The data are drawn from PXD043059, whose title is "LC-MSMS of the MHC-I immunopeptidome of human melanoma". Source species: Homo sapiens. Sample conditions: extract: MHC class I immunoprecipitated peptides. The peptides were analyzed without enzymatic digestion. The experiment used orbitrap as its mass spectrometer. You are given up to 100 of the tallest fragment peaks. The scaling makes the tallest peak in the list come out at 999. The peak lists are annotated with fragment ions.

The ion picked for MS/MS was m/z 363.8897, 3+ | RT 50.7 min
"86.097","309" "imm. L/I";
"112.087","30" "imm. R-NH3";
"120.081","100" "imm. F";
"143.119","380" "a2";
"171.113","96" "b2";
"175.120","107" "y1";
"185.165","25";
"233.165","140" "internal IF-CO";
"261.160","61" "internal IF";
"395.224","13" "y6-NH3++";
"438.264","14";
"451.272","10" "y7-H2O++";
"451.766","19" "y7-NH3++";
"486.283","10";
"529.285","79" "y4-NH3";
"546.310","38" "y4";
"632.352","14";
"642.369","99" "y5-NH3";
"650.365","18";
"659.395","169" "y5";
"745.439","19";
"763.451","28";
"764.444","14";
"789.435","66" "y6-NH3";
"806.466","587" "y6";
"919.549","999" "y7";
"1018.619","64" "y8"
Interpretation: AVIFINTRR
Est. probability: 50%
Other possibilities: AVIFLNTRR 50%
The I/L forms fit the peaks equally well.
Measured neutral mass: 1088.647 Da